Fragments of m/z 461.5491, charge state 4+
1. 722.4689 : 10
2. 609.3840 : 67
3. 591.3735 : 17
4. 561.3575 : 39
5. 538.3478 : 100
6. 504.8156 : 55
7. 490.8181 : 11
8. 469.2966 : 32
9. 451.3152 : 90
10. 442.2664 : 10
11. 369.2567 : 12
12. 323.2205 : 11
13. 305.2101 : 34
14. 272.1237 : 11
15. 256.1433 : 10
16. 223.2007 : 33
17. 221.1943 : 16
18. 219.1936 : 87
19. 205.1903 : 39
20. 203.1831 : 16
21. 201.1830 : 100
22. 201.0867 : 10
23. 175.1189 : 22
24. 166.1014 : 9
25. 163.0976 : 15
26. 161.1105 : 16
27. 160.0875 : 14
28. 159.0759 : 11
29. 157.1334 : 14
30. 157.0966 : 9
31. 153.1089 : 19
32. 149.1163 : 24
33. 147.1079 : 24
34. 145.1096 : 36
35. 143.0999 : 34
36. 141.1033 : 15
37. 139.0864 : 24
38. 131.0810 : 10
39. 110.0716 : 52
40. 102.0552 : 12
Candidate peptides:
  [iTRAQ8plex]-K[iTRAQ8plex]AEALIASK[iTRAQ8plex] 99%
Modified residues: an iTRAQ 8-plex tag on the N-terminus, an iTRAQ 8-plex tag on K1 and an iTRAQ 8-plex tag on K9
Formula: C62[13C]21H147N20[15N]3O22
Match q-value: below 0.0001
Protein match: Aspartate aminotransferase (A0A3Q1GDW7)
Observed mass: 1842.167 Da
Order not shown by the fragments: A2-E3
Peak identities:
102.0552: imm E
272.1237: internal AEA
305.2101: whole tag
369.2567: b1++
451.3152: y1
469.2966: b3++
504.8156: b4++
538.3478: y2
561.3575: b5++
591.3735: y3-H2O
609.3840: y3
722.4689: y4

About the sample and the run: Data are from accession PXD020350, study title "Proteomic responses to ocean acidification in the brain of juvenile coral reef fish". Taxonomy: Acanthochromis polyacanthus. Sample details: material: whole brain; time: juvenile, 5 weeks old; extract: protein, tryptic peptides, SCX fractionated; mixed channels: control and elevated CO2 (short-term, long-term, inter-generational) for sensitive and tolerant parental phenotypes. The digestion used trypsin. Spectra from Q Exactive HF.